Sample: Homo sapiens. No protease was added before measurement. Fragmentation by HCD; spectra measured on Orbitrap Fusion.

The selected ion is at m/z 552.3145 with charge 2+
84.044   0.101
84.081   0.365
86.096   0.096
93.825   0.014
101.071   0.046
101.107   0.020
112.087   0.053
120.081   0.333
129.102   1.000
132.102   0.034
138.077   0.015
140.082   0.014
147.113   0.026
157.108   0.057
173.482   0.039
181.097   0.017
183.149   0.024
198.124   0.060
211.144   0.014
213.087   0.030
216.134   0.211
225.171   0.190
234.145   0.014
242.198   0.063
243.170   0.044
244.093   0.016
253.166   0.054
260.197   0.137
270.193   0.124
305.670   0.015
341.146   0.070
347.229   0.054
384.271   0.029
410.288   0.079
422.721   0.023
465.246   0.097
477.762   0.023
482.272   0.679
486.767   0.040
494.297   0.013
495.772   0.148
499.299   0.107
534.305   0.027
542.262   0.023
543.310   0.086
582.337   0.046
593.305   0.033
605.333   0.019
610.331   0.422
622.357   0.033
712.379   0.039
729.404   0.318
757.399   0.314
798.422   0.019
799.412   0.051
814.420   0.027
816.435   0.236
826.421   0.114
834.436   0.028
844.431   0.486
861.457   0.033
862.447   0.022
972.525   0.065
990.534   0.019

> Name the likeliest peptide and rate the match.
RLPDQFSKL
P(correct): 99%

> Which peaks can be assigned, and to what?
482.272 is b4; 844.431 is b7; 610.331 is b5; 84.081 is immonium K-NH3; 120.081 is immonium F; 729.404 is a6; 757.399 is b6; 816.435 is a7; 216.134 is int(SK); 260.197 is y2; 270.193 is b2; 826.421 is b7-H2O; 84.044 is immonium Q-NH3; 465.246 is b4-NH3; 86.096 is immonium L/I; 543.310 is parent-H2O(2+); 341.146 is int(PDQ); 972.525 is b8; 242.198 is a2; 198.124 is int(SK-H2O); 347.229 is y3; 253.166 is b2-NH3; 112.087 is immonium R-NH3; 582.337 is a5; 101.071 is immonium Q; 243.170 is y2-NH3; 486.767 is b8(2+); 132.102 is y1; 593.305 is b5-NH3; 622.357 is y5; 213.087 is int(PD); 834.436 is y7; 183.149 is int(LP-CO); 477.762 is b8-H2O(2+); 422.721 is b7(2+); 101.107 is immonium K; 605.333 is y5-NH3; 244.093 is int(DQ); 305.670 is b5(2+); 211.144 is int(LP); 494.297 is y4

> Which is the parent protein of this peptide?
Rap guanine nucleotide exchange factor 6 (RAPGEF6, Q8TEU7), residues 810 to 818.

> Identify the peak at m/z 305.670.
m/z 305.670 is assigned as b5(2+), that is, the first 5 residues (RLPDQ), charge 2+.